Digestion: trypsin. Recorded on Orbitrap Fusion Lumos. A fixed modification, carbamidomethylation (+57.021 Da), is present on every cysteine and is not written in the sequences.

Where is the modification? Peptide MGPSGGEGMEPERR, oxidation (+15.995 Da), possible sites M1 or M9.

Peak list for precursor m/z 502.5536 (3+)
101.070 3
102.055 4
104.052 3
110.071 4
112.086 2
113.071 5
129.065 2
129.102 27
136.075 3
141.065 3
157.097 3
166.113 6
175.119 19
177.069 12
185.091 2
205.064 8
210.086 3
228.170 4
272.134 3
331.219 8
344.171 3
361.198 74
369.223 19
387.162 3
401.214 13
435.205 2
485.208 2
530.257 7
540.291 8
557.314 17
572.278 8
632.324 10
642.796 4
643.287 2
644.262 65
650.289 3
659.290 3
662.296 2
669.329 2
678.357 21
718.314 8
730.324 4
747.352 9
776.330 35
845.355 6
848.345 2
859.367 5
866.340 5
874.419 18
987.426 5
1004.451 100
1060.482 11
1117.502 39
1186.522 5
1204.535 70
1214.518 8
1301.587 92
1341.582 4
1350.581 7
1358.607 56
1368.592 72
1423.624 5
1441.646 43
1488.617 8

What is seen for y11 at 1204.535, y12 at 1301.587 and y13 at 1358.607 fits M1 and does not fit M9. Assigned site M1: M[+15.9949]GPSGGEGMEPERR.

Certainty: 0.99
Matched peaks:
1301.587,y12
1204.535,y11
1358.607,y13
1117.502,y10
175.119,y1
874.419,y7
557.314,y4
177.069,a2
1060.482,y9
540.291,y4-NH3
205.064,b2
331.219,y2
166.113,y2²⁺
1186.522,y11-H2O
102.055,E immonium
1341.582,y13-NH3
141.065,b2-CH4SO
104.052,M immonium
669.329,y5-NH3
112.086,R-NH3 immonium